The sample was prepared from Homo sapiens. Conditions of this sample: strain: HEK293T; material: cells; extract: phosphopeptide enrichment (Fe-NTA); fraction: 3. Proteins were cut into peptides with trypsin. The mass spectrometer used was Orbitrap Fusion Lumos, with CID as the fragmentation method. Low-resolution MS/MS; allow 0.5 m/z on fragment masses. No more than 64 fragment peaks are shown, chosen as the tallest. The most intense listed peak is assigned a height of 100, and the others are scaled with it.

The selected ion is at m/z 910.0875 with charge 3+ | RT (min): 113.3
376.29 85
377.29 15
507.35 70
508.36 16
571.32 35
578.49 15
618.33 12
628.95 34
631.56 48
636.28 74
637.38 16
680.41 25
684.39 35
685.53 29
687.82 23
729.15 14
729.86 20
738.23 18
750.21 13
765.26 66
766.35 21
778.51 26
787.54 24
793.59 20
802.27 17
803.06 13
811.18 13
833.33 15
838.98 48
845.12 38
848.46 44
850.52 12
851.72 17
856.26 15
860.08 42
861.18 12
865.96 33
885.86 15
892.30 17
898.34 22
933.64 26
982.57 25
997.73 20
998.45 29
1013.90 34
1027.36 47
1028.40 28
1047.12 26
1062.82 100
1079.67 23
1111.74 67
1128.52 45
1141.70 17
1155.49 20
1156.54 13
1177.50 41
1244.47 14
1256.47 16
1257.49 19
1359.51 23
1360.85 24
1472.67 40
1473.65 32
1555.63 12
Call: [TMT6plex]-ELVLS[Phospho]S[Phospho]PEDLTQDFEEMK[TMT6plex] - 99%
Modifications: a TMT 6/10/11-plex tag on the N-terminus, phosphorylation on S5, phosphorylation on S6 and a TMT 6/10/11-plex tag on K18 | Elemental formula: C107[13C]8H186N22[15N]2O45P2S | Calculated monoisotopic mass: 2727.2409 Da | Mass error: -0.1 ppm | Matched intensity: 69% | Bond coverage: 12 of 17 | Taxon: Homo sapiens | Neutral mass: 2727.241 Da | Order not shown by the fragments: E1-V3, P7-E8, D13-F14
Interpreted peaks: y1 (376.29); y2 (507.35); y3 (636.28); y4 (765.26); y6 (1027.36); y7 (1155.49); y7^2 (578.49); y8 (1256.47); y8^2 (628.95); y12^2 (856.26); y15^2 (1079.67); b3 (571.32); b4 (684.39); b8 (1244.47); b9 (1359.51); b9^2 (680.41); b10 (1472.67); b11^2 (787.54); b14^2 (982.57); b15^2 (1047.12); b16^2 (1111.74); y3-18 (618.33); b5-18 (833.33); b9-98^2 (631.56); b10-98^2 (687.82); b11-18 (1555.63); b11-98^2 (738.23); b11-18^2 (778.51); b12-98^2 (802.27); b13-98^2 (860.08); b14-98^2 (933.64); b15-98^2 (998.45); b16-98^2 (1062.82); y1 13C (377.29); y2 13C (508.36); y3 13C (637.38); y4 13C (766.35); y6 13C (1028.40); y7 13C (1156.54); b10 13C (1473.65)